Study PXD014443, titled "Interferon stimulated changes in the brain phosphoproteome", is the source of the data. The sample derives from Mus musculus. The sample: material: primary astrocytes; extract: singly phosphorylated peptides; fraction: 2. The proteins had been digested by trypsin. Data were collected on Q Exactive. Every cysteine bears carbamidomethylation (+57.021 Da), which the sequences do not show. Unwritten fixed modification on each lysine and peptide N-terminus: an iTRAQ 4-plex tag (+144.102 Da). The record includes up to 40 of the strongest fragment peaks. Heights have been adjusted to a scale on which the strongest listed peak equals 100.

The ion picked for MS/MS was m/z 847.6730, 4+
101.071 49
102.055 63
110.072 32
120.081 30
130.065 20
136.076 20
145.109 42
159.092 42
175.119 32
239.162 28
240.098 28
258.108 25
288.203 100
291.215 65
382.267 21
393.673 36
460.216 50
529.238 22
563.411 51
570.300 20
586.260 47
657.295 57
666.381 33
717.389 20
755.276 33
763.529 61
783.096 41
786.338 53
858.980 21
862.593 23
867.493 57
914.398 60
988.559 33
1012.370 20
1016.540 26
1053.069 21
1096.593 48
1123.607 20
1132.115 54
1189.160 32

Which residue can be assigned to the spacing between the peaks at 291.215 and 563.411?
The difference is 272.196, which corresponds to lysine (K) with an iTRAQ 4-plex tag, residue mass 272.197.

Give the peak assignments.
291.215,y(1) +K
563.411,y(2) +K
763.529,y(4) +SI
382.267,y(4)++
862.593,y(5) +V
288.203,y(5)+++
867.493,y(12)++
988.559,y(14)++ +IE
1053.069,y(15)++ +E
1096.593,y(16)++ +S
1132.115,y(17)++ +A
460.216,b(3) +AED
755.276,b(6) +S[+79.9663]GA
1012.370,b(8) +EQ
858.980,y(12)-NH3++
1123.607,y(17)-NH3++
529.238,b(4)-H3PO4
586.260,b(5)-H3PO4
657.295,b(6)-H3PO4
786.338,b(7)-H3PO4
914.398,b(8)-H3PO4
240.098,internal EQ-H2O
258.108,internal EQ
101.071,Imm-Q
102.055,Imm-E
159.092,Imm-W
145.109,intact tag

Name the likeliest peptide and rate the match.
1) AEDS[+79.9663]GAEQLASEIEPSREESWVSIKK 99%

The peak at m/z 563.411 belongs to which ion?
m/z 563.411 is labelled y(2), which refers to the last 2 residues (KK), charge 1+.

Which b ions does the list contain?
b3, b6 and b8.